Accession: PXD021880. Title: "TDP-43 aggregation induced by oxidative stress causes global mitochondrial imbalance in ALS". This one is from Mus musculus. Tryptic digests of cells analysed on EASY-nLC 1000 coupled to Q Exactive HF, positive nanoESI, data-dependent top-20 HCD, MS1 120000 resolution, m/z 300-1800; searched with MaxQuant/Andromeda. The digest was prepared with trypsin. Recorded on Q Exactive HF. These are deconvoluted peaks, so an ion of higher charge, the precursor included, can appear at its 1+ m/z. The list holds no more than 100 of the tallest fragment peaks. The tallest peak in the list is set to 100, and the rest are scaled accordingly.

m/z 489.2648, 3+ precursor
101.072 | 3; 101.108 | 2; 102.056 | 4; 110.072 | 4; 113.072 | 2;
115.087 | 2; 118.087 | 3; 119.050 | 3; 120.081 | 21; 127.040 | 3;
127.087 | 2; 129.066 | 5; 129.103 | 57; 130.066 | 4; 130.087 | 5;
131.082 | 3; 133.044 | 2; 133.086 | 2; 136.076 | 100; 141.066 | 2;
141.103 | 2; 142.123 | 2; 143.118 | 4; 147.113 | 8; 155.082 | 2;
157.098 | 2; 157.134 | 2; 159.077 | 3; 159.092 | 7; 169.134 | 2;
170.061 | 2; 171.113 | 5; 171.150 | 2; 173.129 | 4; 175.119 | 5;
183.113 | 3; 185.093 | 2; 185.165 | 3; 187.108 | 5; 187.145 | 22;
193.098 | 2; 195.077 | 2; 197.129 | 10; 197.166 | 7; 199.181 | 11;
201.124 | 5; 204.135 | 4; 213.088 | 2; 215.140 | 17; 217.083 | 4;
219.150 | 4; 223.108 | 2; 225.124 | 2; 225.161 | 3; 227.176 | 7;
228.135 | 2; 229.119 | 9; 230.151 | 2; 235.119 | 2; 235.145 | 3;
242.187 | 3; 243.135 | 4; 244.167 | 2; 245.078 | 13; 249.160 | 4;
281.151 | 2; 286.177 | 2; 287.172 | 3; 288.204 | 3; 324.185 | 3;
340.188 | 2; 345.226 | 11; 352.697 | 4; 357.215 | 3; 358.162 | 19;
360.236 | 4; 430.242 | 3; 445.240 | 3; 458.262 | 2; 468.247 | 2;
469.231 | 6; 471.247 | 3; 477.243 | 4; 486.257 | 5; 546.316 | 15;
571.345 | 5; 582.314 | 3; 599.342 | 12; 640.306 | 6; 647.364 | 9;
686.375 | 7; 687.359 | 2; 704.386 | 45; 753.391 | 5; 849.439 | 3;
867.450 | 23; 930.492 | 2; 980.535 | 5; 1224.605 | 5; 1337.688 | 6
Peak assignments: nothing assigned
Putative peptide: unidentified
Neutral mass: 1464.773 Da